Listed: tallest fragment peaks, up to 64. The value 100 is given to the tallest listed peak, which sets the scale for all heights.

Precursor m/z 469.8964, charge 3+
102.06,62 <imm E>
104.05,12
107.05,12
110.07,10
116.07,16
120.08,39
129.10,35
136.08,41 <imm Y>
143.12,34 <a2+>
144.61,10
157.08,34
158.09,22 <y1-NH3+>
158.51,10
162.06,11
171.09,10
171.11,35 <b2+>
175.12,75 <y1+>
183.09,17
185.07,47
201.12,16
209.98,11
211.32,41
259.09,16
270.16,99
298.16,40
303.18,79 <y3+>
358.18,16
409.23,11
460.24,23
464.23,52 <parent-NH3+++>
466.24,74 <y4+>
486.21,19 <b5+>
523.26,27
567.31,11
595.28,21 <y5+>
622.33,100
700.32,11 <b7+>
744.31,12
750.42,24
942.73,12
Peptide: VAEEGVDLEYGAR
Posterior probability: 99%
Monoisotopic mass: 1406.6678 Da
Mass error: -0.3 ppm
Intensity explained: 42%
Measured neutral mass: 1406.667 Da

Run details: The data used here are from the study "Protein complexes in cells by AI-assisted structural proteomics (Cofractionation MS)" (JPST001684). Taxonomy: Bacillus subtilis subsp. subtilis str. 168. Experimental condition: strain: 168. Enzyme used for proteolysis: trypsin. Analysis was carried out on Q Exactive.